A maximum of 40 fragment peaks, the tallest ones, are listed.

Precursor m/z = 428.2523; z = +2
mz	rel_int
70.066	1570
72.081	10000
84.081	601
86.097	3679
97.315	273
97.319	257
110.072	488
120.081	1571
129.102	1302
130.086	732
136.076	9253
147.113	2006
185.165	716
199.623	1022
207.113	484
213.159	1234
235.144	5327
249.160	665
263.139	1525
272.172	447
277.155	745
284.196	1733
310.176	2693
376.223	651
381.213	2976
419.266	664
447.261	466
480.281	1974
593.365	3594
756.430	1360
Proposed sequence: VYLVAYK
Conf.: 99%
Theoretical neutral mass: 854.4902 Da
Precursor mass error: -0.2 ppm
Cleavages seen: 6 of 6
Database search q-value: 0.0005
Protein match: RCG31930 (Mup4, A0A8I6A4R9)
Peptide ends: one end was not made by the enzyme
Explained peaks:
* 72.081 = immonium V
* 84.081 = immonium K-NH3
* 86.097 = immonium L/I
* 129.102 = y1-H2O
* 130.086 = y1-NH3
* 136.076 = immonium Y
* 147.113 = y1
* 185.165 = int. LV-CO
* 213.159 = int. LV
* 235.144 = a2
* 249.160 = int. YL-CO
* 263.139 = b2
* 277.155 = int. YL
* 284.196 = int. LVA
* 310.176 = y2
* 376.223 = b3
* 381.213 = y3
* 447.261 = int. YLVA
* 480.281 = y4
* 593.365 = y5
* 756.430 = y6

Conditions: Sampled organism(s): Rattus norvegicus. Sample conditions: method: nanoLC-MS/MS, data-dependent acquisition, label-free. The sample was digested using trypsin.